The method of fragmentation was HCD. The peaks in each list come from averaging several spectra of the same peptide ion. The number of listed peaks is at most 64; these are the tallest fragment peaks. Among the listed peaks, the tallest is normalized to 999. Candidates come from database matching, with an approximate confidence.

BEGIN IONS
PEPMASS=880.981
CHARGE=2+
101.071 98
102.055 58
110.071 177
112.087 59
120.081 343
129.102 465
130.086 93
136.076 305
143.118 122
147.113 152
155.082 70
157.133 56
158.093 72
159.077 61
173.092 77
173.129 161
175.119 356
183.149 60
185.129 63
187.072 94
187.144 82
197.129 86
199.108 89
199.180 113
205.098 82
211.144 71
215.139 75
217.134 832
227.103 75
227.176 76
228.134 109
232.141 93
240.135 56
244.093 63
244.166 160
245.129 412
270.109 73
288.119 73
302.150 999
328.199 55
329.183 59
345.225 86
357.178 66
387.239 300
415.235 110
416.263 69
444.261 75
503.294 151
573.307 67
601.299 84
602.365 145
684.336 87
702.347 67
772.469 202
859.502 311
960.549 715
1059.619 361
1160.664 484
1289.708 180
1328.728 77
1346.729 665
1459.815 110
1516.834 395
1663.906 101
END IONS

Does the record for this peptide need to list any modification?
No modification to report.

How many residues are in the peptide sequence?
Peptide length = 18 residues.

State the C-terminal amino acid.
Arginine, written R.

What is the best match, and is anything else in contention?
PFGLGETVTSGIVSALGR
Confidence: secure

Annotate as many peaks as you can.
ion	m/z
b3	302.150
a2	217.134
y10	960.549
y14	1346.729
y12	1160.664
b2	245.129
y16	1516.834
y11	1059.619
y1	175.119
imm. F	120.081
y9	859.502
a4	387.239
y8	772.469
y13	1289.708
y5	503.294
y6	602.365
y15	1459.815
b4	415.235
int. GLG	228.134
y17	1663.906
int. GE	187.072
y2	232.141
b7-18	684.336
y3	345.225
b6	601.299
int. FG	205.098
y14-18	1328.728
int. GET-18	270.109
int. GET	288.119
y1-17	158.093
y4	416.263
a6	573.307
b7	702.347
int. GLGE	357.178
int. AL	185.129
int. SA	159.077
imm. R-17	112.087
int. SALG	329.183
imm. E	102.055
int. AL-28	157.133
y3-17	328.199

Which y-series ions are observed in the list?
y1, y2, y3, y4, y5, y6, y8, y9, y10, y11, y12, y13, y14, y15, y16 and y17.

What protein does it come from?
Periplasmic serine endoprotease DegP (degP, P0C0V0), residues 196 to 213.